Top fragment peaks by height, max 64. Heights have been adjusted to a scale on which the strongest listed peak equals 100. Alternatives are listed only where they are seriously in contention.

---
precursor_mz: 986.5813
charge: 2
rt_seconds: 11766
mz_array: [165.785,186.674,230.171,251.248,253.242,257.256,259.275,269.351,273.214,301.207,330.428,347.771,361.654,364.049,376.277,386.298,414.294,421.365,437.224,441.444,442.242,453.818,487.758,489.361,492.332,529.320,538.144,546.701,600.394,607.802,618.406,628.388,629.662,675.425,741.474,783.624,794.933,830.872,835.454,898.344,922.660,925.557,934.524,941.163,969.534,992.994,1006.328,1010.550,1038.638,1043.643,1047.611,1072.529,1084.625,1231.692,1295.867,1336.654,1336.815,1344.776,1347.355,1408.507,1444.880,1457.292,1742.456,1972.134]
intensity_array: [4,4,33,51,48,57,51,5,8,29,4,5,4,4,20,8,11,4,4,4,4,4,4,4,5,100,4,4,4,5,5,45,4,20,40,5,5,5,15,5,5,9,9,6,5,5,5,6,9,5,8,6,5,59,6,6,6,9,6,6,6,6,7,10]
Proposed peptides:
- [+229.1629]-ALDVLPSLVC[+57.0215]GELK[+229.1629]: 99%
Explained intensity: 52%
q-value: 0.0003
Taxon: Mytilus galloprovincialis
Assignments: intact tag (230.171); a1 (273.214); b1 (301.207); y1 (376.277); a2 (386.298); b2 (414.294); y2 (489.361); b3 (529.320); y3-H2O (600.394); y3 (618.406); b4 (628.388); y4 (675.425); b5 (741.474); y5 (835.454); b7 (925.557); y6 (934.524); b8 (1038.638); y7 (1047.611); y9 (1231.692); y10 (1344.776)

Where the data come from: Sample organism: Mytilus galloprovincialis. Sample details: run type: fraction series; material: gills; mixed conditions: control, solvent control (acetone) and TDCPP 10 µg/L at 7 and 28 days; extract: high pH reversed-phase peptide fraction; fraction: fraction 6. The digesting enzyme was trypsin. Measured on LTQ Orbitrap Elite.